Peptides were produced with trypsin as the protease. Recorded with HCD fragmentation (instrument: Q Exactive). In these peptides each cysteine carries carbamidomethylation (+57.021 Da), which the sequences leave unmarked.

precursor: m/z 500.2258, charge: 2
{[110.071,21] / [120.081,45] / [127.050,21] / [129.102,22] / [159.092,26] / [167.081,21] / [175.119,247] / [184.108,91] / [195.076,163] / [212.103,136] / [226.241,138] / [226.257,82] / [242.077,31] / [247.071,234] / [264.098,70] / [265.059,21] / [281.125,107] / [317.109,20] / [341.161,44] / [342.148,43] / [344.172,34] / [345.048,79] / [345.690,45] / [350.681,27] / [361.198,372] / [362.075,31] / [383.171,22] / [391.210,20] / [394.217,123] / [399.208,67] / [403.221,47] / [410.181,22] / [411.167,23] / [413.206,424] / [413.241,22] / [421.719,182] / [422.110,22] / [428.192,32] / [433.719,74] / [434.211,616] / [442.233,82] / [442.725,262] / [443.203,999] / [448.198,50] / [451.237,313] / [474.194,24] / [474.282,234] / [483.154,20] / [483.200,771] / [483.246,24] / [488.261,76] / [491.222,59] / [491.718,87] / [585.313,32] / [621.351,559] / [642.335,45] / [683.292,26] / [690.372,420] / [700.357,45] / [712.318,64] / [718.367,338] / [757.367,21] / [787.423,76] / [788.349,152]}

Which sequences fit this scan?
NPS[Phospho]FLWR
Probability: 99%
Other contenders: nothing close

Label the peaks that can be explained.
120.081	immonium F
159.092	immonium W
175.119	y1
184.108	a2
195.076	b2-NH3
212.103	b2
265.059	internal-PS[Phospho]
281.125	b3-H3PO4
344.172	y2-NH3
345.690	y5-H3PO4++
361.198	y2
362.075	b3-NH3
394.217	y6-H3PO4++
428.192	b4-H3PO4
443.203	y6++
451.237	precursor-H3PO4++
474.282	y3
491.222	precursor-H2O++
491.718	precursor-NH3++
621.351	y4
690.372	y5-H3PO4
787.423	y6-H3PO4
788.349	y5

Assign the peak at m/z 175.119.
m/z 175.119 represents y1, namely the last residue (R), charge 1+.

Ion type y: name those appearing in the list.
y1, y2, y3, y4, y5 and y6.

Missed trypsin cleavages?
None.